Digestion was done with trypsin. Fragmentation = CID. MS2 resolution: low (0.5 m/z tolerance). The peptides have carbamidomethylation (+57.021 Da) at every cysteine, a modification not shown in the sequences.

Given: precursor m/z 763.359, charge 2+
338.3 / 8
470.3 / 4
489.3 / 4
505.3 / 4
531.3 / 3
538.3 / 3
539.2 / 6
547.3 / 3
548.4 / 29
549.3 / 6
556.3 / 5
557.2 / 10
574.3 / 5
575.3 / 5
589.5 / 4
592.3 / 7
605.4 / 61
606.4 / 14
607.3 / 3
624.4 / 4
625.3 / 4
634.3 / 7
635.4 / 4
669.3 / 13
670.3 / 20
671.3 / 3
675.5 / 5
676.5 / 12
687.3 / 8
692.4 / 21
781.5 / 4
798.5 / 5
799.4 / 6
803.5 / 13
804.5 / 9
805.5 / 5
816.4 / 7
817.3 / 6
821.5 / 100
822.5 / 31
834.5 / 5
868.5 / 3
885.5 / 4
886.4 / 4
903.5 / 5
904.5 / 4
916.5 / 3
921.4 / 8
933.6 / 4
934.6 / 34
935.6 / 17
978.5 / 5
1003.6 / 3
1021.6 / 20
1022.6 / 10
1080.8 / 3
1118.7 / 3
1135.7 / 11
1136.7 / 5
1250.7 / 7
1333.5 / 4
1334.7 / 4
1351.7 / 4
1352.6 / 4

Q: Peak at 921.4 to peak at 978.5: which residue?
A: The gap equals 57.1 and corresponds to glycine (G), which has a residue mass of 57.0.

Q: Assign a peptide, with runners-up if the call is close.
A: SSTDNSIESGPLYR [firm]

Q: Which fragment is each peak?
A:
338.3,y2
505.3,b5
531.3,y4-NH3
548.4,y4
549.3,y4 iso1
574.3,b6-H2O
575.3,b6-NH3
592.3,b6
605.4,y5
606.4,y5 iso1
675.5,y6-NH3
676.5,y12++
692.4,y6
803.5,y7-H2O
816.4,b8-H2O
821.5,y7
822.5,y7 iso1
834.5,b8
903.5,b9-H2O
916.5,y8-H2O
921.4,b9
934.6,y8
935.6,y8 iso1
978.5,b10
1003.6,y9-H2O
1021.6,y9
1022.6,y9 iso1
1118.7,y10-NH3
1135.7,y10
1136.7,y10 iso1
1250.7,y11